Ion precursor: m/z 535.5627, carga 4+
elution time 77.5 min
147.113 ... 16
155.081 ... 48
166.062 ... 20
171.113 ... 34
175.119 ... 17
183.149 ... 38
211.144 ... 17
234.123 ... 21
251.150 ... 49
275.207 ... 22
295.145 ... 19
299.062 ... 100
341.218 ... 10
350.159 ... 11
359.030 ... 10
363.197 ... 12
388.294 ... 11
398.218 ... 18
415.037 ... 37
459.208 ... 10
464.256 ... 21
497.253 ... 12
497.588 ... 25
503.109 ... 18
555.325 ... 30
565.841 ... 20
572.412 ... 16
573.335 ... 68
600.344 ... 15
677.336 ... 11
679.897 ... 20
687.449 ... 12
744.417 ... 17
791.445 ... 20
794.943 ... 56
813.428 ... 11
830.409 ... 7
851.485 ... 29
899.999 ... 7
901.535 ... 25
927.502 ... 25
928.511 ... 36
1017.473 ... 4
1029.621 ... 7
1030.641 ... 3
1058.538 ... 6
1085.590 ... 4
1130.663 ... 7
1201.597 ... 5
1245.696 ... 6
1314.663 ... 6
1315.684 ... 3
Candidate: GLIGPLTELDTKDVDALLKK
Conf.: 0.99
Modifications: none | Mass error: +0.9 ppm | Source protein: Transcriptional adapter 3 (Tada3, Q8R0L9) | Location: 224-243
Ion assignments: 794.94 (y14²⁺); 928.51 (y17²⁺); 171.11 (b2); 851.49 (y15²⁺); 901.54 (y8); 275.21 (y2); 679.90 (y12²⁺); 565.84 (y10²⁺); 744.42 (y13²⁺); 147.11 (y1); 572.41 (y5); 600.34 (y16³⁺); 388.29 (y3); 459.21 (internal-TELD); 341.22 (b4); 1029.62 (y9); 1245.70 (y11)

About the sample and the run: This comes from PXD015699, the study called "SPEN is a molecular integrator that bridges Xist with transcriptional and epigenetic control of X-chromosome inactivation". Origin (species): Mus musculus. Sample details: material: nuclear extract; extract: GFP-trap immunoprecipitate. The digesting enzyme was trypsin. Measured on Q Exactive HF-X (HCD).